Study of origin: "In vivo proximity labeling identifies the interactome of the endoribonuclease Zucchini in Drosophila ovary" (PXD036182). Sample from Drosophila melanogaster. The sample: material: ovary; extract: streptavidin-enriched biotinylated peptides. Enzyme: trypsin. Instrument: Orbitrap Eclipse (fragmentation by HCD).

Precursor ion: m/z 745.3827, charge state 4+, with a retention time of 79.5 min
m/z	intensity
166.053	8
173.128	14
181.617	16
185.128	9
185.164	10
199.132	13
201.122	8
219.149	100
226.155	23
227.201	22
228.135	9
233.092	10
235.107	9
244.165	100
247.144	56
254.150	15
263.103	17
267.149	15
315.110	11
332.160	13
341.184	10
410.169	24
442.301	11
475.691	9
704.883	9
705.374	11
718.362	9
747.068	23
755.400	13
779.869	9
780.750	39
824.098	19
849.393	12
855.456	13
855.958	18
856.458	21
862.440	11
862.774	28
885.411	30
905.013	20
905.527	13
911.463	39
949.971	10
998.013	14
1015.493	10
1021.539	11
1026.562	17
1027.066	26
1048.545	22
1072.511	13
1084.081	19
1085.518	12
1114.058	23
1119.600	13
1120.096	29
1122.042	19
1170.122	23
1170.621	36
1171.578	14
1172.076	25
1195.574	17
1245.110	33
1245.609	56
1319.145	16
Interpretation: VFFDMTADNEPLGRIVMELRSDVVPK
ID confidence: 0.90
Runners-up: none close
Modified residues: none | Chemical formula: C132H212N34O40S2 | Theoretical neutral mass: 2977.5041 Da | Error: -0.8 ppm | Matched intensity: 43% | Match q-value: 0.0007 | Protein match: Peptidyl-prolyl cis-trans isomerase (Cyp1, P25007) | Residues: 69-94 | Residues whose order the peaks leave open: V1-F2, N9-D22, P25-K26
Marked peaks: 244.165 = y2, 219.149 = a2, 247.144 = b2, 911.463 = y24+++, 1170.621 = y21++ iso1, 1120.096 = y20++ iso1, 862.774 = y23+++ iso1, 1027.066 = y18++ iso1, 410.169 = internal FFD, 1170.122 = y21++, 226.155 = y2-H2O, 1084.081 = y19++, 824.098 = y22+++, 1026.562 = y18++, 1119.600 = y20++, 862.440 = y23+++, 442.301 = y4